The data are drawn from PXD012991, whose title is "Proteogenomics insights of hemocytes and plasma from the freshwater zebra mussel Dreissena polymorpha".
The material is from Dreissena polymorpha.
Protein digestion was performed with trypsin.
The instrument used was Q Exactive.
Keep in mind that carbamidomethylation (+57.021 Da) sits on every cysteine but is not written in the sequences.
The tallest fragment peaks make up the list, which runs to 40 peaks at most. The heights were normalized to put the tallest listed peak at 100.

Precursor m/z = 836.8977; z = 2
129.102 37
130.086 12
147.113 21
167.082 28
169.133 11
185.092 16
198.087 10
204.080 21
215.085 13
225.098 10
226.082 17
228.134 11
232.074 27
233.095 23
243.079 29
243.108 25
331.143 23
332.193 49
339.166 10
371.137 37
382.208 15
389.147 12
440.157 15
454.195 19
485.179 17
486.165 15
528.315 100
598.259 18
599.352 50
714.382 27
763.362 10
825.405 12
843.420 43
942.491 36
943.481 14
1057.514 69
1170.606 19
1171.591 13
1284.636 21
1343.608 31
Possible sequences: {"EMQNLDVEDAPVGQK": "99%"}
Modified residues: none
Backbone bonds with an ion: 10 of 14
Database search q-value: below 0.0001
From protein: PDZ and LIM domain protein Zasp (DPMN_030917, A0A9D4RIS3)
Organism: Dreissena polymorpha
Observed mass: 1671.781 Da
Fragment matches: 147.113 y(1), 332.193 y(3), 528.315 y(5), 599.352 y(6), 714.382 y(7), 843.420 y(8), 942.491 y(9), 1057.514 y(10), 1170.606 y(11), 1284.636 y(12), 389.147 b(3), 129.102 y(1)-H2O, 130.086 y(1)-NH3, 825.405 y(8)-H2O, 763.362 y(14)-H2O^2, 243.079 b(2)-H2O, 371.137 b(3)-H2O, 485.179 b(4)-H2O, 486.165 b(4)-NH3, 598.259 b(5)-H2O, 233.095 a(2), 228.134 NL internal, 243.108 QN internal, 382.208 PVGQ internal